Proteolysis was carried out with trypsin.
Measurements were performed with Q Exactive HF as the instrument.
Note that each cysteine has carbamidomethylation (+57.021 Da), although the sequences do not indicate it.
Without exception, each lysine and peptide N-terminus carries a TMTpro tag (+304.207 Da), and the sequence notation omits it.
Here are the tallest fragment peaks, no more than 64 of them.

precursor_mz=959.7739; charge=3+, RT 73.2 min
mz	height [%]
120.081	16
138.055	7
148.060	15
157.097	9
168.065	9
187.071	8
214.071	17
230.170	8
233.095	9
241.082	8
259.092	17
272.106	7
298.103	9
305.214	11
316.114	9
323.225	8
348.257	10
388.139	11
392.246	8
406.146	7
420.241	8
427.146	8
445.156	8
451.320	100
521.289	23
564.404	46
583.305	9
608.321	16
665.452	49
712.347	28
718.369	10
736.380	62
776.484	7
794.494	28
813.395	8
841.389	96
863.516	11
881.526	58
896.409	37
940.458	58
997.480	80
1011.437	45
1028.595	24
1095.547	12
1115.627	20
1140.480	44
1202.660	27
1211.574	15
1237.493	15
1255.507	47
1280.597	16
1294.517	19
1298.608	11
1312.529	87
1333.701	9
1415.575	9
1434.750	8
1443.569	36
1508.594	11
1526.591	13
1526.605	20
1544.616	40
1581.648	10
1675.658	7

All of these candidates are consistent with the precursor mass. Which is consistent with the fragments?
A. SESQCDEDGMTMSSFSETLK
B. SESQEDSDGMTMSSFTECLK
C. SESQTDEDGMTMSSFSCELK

A - SESQCDEDGMTMSSFSETLK. A count of matched b and y ions gives 22 for A, 6 for B and 7 for C.

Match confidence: high
Peaks accounted for:
451.320 y1 +K
564.404 y2 +L
665.452 y3 +T
794.494 y4 +E
881.526 y5 +S
1028.595 y6 +F
1115.627 y7 +S
1202.660 y8 +S
1333.701 y9 +M
1434.750 y10 +T
392.246 b1 +S
521.289 b2 +E
608.321 b3 +S
736.380 b4 +Q
896.409 b5 +C
1011.437 b6 +D
1140.480 b7 +E
1255.507 b8 +D
1312.529 b9 +G
1443.569 b10 +M
1544.616 b11 +T
1675.658 b12 +M
776.484 y4-H2O
863.516 y5-H2O
718.369 b4-H2O
1237.493 b8-H2O
1294.517 b9-H2O
1526.605 b11-H2O
1415.575 a10
233.095 int(MT)
120.081 immonium F
305.214 whole tag